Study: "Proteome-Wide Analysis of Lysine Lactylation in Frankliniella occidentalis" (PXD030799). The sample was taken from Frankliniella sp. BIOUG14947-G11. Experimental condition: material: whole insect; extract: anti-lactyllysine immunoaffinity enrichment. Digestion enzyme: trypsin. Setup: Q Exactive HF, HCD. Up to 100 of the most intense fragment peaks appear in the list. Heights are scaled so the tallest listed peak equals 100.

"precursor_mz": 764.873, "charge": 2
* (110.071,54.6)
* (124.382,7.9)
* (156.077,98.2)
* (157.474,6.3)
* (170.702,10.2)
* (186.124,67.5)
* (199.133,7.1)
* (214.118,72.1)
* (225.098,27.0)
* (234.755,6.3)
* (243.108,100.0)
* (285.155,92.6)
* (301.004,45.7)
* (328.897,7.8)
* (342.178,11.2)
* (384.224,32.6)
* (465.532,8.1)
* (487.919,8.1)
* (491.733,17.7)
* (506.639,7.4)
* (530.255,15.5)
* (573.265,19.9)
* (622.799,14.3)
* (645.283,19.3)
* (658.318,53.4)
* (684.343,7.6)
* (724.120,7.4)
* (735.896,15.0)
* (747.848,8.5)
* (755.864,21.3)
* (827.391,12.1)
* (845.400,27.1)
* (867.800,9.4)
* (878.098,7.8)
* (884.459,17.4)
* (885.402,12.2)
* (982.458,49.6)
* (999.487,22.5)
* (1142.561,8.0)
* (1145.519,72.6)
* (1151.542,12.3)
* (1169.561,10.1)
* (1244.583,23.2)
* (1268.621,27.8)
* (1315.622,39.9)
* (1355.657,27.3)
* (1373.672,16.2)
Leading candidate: NVAVYHK(lac)DSTVSH (90%)
Elemental formula: C66H101N19O23
Source protein: Allergen Cr-PI-like (LOC113214392, A0A6J1TCU3)
Observed mass: 1527.731 Da
Order not fixed by the main ion series: N1-V2, S9-T10
Labelled peaks: y1 +H at 156.077 | y2 +S at 243.108 | y3 +V at 342.178 | y5 +ST at 530.255 | y6 +D at 645.283 | y7 +K(lac) at 845.400 | y8 +H at 982.458 | y8^2 at 491.733 | y9 +Y at 1145.519 | y9^2 at 573.265 | y10 +V at 1244.583 | y10^2 at 622.799 | y11 +A at 1315.622 | y11^2 at 658.318 | b2 +NV at 214.118 | b3 +A at 285.155 | b4 +V at 384.224 | b6 +YH at 684.343 | b7 +K(lac) at 884.459 | b8 +D at 999.487 | b12 at 1373.672 | y2-18 at 225.098 | y7-18 at 827.391 | b10-18 at 1169.561 | b11-18 at 1268.621 | b12-18 at 1355.657 | a2 at 186.124 | precursor-18^2 at 755.864 | immonium H at 110.071